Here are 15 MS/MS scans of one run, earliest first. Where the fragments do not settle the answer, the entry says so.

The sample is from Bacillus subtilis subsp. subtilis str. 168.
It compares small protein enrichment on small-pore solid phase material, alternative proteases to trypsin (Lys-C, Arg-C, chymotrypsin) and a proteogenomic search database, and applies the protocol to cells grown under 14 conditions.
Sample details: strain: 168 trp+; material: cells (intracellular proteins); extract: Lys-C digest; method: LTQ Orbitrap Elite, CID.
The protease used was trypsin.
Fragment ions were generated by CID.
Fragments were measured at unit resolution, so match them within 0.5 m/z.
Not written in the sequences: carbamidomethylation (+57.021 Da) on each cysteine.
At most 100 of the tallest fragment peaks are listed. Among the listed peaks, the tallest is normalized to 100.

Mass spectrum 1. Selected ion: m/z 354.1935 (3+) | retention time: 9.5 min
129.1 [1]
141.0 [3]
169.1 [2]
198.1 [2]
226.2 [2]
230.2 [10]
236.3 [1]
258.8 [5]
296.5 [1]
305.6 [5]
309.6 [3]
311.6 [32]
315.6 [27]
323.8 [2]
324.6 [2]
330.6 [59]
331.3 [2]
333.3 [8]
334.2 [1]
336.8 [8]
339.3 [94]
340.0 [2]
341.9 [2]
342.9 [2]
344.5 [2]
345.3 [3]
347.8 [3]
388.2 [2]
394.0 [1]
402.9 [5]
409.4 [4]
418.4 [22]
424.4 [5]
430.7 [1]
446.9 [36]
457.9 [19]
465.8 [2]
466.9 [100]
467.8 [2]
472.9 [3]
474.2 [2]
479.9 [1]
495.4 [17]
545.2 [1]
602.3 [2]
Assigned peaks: none made
Match: none found

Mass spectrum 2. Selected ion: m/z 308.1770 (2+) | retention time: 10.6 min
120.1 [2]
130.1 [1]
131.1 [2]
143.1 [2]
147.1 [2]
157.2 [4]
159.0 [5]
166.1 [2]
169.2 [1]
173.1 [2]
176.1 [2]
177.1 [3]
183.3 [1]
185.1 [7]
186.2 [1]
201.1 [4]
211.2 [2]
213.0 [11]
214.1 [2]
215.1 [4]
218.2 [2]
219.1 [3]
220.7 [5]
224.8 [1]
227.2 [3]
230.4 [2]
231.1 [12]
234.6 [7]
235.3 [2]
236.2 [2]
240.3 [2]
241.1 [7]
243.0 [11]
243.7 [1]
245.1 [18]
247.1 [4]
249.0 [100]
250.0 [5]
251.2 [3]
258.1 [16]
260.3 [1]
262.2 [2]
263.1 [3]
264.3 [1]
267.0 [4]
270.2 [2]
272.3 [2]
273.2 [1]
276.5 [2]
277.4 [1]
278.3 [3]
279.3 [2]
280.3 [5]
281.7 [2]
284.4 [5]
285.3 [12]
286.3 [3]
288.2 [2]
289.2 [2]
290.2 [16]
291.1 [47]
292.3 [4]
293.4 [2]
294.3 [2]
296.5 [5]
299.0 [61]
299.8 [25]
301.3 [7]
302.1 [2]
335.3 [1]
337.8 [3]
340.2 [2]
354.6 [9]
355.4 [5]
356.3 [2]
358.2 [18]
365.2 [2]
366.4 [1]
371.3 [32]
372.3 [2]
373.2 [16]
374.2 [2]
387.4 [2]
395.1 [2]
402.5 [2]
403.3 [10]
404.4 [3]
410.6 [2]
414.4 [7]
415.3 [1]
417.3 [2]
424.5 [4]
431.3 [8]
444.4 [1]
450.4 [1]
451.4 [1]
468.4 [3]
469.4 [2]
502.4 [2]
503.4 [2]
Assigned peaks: none made
Match: unidentified

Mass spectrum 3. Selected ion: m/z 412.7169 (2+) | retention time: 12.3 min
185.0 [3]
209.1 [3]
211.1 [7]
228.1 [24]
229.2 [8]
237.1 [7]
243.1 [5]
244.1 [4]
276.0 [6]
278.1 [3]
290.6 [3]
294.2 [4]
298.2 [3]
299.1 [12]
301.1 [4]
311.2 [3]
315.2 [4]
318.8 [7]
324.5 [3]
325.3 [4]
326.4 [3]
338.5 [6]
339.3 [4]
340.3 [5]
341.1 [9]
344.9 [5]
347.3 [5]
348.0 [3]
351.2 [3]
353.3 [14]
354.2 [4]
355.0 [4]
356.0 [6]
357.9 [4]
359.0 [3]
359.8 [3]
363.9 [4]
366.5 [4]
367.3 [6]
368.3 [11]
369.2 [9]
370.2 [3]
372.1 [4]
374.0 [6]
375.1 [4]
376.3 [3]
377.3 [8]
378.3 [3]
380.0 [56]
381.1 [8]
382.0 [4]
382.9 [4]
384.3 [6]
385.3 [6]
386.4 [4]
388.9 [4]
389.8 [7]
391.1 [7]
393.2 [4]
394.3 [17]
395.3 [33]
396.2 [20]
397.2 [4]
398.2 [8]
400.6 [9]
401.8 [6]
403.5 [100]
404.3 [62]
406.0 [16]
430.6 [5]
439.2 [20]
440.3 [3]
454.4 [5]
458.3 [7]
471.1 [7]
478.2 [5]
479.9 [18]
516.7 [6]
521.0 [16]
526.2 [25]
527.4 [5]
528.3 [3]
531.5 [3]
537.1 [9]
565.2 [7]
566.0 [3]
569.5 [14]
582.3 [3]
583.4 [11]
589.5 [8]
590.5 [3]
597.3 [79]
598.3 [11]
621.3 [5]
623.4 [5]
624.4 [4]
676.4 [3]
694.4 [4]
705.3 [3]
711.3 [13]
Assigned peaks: 211.1 is b2-NH3 | 228.1 is b2 | 299.1 is b3 | 353.3 is b6++ | 403.5 is precursor-H2O++ | 439.2 is y3 | 440.3 is y3 13C | 526.2 is y4 | 527.4 is y4 13C | 597.3 is y5 | 598.3 is y5 13C | 705.3 is b6 | 711.3 is y6
Match: INASYRT (strong, 85%) or other (very weak, 15%)
PTMs: none; Calculated mass: 823.4188 Da; Bonds covered: 5 of 6; Order not fixed by the main ion series: Y5-R6

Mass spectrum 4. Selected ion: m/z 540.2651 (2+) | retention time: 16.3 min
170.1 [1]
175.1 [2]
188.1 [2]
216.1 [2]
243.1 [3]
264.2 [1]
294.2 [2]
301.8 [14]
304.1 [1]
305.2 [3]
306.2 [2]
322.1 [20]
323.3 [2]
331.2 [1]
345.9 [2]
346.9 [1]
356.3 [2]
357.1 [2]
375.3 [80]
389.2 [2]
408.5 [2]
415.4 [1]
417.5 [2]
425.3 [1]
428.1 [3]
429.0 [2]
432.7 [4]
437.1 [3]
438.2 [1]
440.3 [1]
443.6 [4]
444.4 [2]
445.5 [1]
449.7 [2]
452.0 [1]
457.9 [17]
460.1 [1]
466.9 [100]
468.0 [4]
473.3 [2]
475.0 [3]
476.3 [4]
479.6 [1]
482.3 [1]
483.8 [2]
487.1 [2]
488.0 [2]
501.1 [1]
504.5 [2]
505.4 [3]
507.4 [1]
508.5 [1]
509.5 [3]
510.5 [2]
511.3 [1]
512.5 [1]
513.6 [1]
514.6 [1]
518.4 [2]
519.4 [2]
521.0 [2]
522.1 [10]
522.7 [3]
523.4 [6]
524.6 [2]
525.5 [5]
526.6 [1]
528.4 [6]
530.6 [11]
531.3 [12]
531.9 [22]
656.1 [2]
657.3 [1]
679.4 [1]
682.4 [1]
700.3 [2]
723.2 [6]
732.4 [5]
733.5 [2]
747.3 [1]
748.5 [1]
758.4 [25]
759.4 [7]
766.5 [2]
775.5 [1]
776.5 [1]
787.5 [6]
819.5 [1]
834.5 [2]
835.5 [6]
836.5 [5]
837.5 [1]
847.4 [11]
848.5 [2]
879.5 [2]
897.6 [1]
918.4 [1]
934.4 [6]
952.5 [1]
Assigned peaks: none made
Match: no reliable match

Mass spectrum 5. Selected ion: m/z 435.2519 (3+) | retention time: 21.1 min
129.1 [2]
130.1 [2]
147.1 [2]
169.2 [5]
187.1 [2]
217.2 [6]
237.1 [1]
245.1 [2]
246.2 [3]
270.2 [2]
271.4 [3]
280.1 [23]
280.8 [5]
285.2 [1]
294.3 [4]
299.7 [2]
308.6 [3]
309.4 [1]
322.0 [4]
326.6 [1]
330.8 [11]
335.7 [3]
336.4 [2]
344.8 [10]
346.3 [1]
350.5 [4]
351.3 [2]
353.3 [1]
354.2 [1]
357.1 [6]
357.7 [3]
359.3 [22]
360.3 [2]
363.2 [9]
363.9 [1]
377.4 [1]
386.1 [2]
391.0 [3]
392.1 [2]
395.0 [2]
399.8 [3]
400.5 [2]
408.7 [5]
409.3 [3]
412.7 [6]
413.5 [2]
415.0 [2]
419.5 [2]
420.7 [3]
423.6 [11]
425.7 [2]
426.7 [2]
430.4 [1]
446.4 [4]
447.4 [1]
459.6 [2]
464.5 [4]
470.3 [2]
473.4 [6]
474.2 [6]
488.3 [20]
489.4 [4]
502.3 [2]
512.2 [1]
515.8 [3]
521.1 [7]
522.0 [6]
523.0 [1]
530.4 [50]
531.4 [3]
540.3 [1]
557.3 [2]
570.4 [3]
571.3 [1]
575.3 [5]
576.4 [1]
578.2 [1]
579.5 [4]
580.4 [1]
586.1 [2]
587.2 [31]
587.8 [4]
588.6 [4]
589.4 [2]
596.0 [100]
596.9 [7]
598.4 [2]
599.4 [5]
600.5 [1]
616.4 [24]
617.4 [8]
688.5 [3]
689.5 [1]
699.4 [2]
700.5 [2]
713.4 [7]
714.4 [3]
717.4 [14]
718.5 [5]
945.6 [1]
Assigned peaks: 147.1 is y1 | 217.2 is a2 | 245.1 is b2 | 246.2 is y2 | 308.6 is y5++ | 344.8 is b6++ | 359.3 is y3 | 360.3 is y3 13C | 488.3 is y4 | 489.4 is y4 13C | 530.4 is y9++ | 587.2 is b5 | 596.0 is y10++ | 616.4 is y5 | 617.4 is y5 13C | 688.5 is b6 | 689.5 is b6 13C | 717.4 is y6 | 718.5 is y6 13C
Match: IMRSVTQEIVK (very strong, 99%)
PTMs: none; Calculated mass: 1302.7330 Da; Bonds covered: 8 of 10; Order not fixed by the main ion series: R3-V5

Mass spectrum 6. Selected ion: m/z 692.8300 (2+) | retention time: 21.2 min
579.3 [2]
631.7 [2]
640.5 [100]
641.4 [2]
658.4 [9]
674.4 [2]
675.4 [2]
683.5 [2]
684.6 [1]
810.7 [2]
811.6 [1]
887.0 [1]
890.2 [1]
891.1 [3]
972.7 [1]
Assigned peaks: none made
Match: no reliable match

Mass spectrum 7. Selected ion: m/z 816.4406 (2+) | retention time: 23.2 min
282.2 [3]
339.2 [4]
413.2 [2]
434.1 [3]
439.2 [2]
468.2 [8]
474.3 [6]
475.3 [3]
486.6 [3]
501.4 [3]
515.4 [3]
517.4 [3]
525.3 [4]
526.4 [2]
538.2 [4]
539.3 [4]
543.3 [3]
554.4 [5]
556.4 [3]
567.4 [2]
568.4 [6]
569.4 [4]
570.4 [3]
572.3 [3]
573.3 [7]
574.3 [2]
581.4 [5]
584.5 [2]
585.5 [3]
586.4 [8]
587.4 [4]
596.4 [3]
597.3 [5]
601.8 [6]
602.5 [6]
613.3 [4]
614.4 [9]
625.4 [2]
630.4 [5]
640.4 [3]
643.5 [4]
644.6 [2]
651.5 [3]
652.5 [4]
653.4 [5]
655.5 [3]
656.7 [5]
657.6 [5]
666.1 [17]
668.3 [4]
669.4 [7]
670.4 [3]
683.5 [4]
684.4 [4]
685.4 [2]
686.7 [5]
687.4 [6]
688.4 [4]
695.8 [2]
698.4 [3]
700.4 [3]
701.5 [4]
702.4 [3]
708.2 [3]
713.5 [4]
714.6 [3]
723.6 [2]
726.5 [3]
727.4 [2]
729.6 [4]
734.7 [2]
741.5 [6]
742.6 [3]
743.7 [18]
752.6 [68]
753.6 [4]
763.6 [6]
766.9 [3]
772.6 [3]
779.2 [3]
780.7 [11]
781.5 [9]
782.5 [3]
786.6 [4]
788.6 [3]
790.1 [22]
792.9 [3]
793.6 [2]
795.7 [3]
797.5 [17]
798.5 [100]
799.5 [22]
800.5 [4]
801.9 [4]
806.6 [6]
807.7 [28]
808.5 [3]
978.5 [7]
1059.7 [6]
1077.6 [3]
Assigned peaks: none made
Match: unknown

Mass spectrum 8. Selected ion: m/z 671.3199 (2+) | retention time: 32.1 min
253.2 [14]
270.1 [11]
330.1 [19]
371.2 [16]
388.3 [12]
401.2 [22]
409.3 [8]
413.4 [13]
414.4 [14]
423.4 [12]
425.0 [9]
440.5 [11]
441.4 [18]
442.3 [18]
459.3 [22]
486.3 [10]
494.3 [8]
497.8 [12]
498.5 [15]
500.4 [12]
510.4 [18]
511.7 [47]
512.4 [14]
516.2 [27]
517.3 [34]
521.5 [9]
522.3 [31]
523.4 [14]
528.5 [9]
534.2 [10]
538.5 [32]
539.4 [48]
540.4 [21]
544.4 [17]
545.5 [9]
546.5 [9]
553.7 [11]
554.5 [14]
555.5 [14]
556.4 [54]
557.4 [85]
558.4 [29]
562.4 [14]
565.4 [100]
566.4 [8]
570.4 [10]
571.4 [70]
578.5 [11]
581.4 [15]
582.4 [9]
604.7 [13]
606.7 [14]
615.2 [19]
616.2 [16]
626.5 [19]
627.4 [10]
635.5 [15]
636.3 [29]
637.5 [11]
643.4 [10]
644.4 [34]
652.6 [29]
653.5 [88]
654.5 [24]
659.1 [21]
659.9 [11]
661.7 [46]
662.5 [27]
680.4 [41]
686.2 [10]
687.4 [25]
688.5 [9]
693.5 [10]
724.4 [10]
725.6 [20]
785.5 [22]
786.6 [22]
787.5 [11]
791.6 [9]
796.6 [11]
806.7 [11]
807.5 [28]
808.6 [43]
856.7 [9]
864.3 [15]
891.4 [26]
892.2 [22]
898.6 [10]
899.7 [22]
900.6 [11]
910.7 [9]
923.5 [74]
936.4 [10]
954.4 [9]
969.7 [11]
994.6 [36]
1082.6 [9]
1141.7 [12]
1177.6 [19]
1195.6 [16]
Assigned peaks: none made
Match: no reliable match

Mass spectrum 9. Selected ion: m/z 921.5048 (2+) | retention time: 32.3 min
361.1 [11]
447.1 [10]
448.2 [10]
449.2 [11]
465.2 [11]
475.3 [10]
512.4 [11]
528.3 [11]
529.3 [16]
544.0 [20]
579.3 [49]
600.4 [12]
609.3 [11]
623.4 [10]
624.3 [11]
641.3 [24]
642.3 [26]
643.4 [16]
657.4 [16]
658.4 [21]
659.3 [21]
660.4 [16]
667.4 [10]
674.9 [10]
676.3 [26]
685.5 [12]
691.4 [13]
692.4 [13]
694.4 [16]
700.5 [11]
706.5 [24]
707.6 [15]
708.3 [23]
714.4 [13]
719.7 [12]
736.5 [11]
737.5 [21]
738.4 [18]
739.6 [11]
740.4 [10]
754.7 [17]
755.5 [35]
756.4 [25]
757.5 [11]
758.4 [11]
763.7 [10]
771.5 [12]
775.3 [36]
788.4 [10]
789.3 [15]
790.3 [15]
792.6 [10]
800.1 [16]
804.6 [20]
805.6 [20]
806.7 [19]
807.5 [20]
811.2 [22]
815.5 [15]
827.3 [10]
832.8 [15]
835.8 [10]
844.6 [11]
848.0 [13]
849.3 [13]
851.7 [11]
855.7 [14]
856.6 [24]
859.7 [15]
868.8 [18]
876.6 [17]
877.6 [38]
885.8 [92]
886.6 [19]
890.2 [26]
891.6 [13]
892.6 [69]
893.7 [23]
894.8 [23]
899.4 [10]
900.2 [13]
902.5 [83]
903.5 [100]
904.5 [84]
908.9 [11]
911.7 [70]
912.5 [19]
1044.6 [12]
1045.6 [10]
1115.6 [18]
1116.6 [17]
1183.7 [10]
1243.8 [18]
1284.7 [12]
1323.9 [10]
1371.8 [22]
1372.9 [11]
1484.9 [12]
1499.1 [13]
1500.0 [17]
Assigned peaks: none made
Match: no reliable match

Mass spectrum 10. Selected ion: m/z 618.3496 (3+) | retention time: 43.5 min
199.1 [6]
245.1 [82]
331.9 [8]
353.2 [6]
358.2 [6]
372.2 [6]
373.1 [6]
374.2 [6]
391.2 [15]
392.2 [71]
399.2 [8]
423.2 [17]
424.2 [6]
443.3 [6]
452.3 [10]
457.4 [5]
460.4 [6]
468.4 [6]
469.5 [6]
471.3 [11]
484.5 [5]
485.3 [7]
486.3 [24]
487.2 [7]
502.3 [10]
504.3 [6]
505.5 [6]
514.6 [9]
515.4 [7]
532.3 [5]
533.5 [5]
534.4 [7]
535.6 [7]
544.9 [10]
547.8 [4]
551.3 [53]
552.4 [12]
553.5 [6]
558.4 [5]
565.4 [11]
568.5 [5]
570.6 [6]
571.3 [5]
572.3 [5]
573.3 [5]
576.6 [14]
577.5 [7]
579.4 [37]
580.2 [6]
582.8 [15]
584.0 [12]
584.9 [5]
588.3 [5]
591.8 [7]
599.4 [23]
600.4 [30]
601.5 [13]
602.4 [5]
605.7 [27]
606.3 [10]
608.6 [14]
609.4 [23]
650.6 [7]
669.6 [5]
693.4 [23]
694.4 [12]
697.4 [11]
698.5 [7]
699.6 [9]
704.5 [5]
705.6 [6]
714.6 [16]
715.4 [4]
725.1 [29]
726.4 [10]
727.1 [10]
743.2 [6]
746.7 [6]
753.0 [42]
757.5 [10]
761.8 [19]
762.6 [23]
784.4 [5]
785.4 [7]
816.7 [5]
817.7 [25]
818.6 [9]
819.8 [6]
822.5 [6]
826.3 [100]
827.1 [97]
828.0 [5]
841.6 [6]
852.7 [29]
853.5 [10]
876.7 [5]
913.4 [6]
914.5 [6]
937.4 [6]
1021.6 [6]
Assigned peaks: none made
Match: not identified

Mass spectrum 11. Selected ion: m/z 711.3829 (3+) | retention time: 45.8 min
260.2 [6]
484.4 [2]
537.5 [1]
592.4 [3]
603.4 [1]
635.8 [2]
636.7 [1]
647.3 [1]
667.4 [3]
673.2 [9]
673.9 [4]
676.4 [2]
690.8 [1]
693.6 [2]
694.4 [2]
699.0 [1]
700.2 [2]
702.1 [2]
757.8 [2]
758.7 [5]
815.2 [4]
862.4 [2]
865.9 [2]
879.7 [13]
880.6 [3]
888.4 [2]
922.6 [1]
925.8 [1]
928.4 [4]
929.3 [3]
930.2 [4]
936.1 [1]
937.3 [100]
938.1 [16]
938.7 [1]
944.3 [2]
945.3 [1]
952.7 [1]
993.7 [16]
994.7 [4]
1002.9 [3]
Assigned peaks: 260.2 is y2 | 673.2 is y17+++ | 757.8 is b13++ | 815.2 is b14++ | 879.7 is b15++ | 937.3 is b16++ | 993.7 is b17++
Match: DLESIRLRISSPFNEDLK (very strong, 98%)
PTMs: none; Calculated mass: 2131.1273 Da; Bonds covered: 6 of 17; Order not fixed by the main ion series: L2-F13

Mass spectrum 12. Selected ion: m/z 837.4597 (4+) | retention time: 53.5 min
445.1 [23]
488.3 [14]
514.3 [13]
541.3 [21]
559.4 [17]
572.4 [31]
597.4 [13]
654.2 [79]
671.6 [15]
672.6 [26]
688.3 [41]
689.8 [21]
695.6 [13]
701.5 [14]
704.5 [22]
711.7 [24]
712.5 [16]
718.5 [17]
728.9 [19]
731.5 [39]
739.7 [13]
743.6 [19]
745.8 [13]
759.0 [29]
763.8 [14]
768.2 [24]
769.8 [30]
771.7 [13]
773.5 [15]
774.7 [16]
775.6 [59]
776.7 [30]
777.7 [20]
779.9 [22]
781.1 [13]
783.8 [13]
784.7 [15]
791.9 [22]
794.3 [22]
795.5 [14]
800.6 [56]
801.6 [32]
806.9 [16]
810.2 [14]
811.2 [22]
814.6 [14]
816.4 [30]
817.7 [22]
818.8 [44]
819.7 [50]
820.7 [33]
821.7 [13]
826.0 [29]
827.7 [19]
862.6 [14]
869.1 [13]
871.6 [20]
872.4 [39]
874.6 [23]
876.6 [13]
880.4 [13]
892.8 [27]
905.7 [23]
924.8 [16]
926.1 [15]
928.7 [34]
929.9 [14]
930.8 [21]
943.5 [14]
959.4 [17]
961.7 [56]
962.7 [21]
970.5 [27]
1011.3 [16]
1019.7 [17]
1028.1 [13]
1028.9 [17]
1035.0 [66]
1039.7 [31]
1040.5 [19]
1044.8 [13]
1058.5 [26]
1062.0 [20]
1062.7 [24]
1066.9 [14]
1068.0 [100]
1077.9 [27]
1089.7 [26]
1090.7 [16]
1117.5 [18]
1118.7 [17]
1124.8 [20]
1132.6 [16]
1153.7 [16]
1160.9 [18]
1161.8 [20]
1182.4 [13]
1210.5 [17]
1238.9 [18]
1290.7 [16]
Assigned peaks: none made
Match: no reliable match

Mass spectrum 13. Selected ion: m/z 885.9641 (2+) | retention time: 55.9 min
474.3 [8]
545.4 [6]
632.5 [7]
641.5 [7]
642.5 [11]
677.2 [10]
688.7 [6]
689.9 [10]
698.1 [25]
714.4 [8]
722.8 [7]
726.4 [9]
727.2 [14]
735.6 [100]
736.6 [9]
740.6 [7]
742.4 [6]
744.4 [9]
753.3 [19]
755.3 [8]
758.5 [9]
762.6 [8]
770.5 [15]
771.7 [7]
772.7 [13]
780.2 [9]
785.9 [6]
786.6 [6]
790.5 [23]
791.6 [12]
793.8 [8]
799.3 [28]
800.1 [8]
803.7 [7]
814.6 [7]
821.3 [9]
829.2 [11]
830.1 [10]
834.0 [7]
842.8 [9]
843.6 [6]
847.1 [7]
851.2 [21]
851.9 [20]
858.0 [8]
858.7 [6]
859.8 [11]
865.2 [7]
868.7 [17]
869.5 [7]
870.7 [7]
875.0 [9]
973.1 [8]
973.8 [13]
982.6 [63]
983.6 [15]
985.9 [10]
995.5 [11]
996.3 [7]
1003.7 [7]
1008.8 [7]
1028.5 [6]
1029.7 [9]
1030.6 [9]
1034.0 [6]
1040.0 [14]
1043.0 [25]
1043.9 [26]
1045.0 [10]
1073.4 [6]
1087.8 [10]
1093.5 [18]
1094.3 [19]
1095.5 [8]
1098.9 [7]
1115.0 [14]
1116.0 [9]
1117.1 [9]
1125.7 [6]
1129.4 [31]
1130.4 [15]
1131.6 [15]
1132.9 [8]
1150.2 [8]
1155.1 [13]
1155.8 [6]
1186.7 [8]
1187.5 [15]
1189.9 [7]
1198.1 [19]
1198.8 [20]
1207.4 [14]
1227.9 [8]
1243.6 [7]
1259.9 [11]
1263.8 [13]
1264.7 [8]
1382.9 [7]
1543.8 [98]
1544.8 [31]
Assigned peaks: none made
Match: no reliable match

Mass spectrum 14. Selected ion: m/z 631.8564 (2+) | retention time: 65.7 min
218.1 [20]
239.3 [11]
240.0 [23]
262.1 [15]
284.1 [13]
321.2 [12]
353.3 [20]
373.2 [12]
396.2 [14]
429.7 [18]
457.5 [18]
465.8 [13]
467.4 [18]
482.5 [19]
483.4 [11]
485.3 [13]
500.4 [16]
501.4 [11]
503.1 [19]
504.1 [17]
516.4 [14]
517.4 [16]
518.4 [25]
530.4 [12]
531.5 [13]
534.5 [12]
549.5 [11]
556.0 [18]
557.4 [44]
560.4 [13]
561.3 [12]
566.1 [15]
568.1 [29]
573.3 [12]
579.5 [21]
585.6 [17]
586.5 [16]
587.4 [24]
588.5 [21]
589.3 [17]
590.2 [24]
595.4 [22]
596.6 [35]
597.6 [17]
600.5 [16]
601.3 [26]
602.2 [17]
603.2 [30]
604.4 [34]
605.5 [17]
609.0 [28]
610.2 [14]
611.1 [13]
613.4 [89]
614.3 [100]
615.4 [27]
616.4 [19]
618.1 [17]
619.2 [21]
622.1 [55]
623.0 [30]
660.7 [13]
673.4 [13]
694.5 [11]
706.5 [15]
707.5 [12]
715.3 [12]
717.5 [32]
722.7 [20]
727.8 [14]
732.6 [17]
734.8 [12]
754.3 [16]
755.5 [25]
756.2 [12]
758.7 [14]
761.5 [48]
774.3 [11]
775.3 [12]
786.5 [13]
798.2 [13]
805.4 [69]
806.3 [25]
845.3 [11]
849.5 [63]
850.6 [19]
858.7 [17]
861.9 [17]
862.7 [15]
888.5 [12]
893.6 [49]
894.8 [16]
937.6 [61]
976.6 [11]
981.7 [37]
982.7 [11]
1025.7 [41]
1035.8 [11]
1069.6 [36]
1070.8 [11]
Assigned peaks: none made
Match: not identified

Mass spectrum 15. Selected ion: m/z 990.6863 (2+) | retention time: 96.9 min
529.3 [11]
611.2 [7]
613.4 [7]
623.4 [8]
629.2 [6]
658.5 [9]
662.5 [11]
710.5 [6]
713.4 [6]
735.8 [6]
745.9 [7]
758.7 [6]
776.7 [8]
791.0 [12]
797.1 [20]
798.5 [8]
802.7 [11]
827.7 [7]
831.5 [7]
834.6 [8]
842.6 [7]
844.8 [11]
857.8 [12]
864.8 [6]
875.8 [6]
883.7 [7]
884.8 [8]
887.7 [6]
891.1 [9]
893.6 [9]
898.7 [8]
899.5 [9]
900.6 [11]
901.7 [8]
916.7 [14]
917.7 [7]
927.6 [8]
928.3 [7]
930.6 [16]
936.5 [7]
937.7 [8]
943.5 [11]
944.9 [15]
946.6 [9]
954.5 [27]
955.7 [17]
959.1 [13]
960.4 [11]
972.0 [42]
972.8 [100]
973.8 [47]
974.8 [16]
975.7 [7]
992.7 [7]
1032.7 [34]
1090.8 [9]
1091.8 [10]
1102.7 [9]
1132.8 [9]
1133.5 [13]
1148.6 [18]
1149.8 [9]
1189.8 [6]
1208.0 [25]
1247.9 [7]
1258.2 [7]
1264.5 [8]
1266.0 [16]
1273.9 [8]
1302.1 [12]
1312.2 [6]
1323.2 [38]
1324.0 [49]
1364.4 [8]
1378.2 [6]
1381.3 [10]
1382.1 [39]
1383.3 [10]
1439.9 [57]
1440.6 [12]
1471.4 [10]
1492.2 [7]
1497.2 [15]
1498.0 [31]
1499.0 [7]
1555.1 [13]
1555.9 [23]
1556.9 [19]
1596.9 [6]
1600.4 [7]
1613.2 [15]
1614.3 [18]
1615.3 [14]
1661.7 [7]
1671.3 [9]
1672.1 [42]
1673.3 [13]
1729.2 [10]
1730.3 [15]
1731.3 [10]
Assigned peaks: none made
Match: no confident match